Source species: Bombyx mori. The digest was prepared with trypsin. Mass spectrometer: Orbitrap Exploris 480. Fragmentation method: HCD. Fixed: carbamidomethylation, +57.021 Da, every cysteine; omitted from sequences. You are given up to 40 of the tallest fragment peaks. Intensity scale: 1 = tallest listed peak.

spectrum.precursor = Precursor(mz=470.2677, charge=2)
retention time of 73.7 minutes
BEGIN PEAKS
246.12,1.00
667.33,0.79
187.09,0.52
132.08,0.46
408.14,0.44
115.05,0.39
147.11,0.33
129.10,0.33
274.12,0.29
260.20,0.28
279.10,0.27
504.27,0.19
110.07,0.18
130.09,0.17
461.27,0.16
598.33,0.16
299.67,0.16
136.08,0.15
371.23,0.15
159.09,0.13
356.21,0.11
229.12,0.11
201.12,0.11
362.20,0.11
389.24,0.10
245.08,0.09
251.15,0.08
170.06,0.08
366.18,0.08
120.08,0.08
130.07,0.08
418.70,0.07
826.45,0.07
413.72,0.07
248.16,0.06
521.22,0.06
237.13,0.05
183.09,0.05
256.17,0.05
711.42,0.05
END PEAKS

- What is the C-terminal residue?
  That is lysine (K).

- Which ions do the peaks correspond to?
  147.11 is y1 +K, 248.16 is y2 +T, 362.20 is y3 +N, 461.27 is y4 +V, 598.33 is y5 +H, 299.67 is y5^2, 711.42 is y6 +L, 356.21 is y6^2, 826.45 is y7 +D, 413.72 is y7^2, 229.12 is b2 +LD, 129.10 is y1-H2O, 130.09 is y1-NH3, 201.12 is a2, 366.18 is internal DLH, 110.07 is immonium H

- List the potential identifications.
  LDLHVNTK - very strong, 99%

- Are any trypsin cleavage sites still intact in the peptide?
  None were missed.

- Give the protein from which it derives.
  Apolipophorins (A0A8R2AHC4), residues 2118 to 2125; number of other genes with the same peptide: 2.

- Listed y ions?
  y1, y2, y3, y4, y5, y6 and y7.